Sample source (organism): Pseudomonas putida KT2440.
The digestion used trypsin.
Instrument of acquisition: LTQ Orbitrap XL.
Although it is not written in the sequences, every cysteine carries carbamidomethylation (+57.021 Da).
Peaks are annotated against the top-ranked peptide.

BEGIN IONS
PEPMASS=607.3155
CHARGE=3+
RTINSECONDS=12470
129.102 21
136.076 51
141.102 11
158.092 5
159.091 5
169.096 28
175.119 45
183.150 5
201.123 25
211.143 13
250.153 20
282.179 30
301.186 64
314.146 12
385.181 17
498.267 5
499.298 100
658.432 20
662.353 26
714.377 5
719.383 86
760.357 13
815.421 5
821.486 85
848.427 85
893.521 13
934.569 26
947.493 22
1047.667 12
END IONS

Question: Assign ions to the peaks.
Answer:
175.119: y1
499.298: y4
250.153: y4 2+
719.383: y6
848.427: y7
947.493: y8
314.146: b3
385.181: b4
498.267: b5
760.357: b7
158.092: a2
136.076: imm. Y

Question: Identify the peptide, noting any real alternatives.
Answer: NAQALFDIVEGYPQVR
Reliability: very strong, 99%
Apparently also in the isolation window: LRPGDILGALTGDAGIPGK/3 at m/z 607.68, with y3 301.186, y8 714.377, y9 815.421, b9 893.521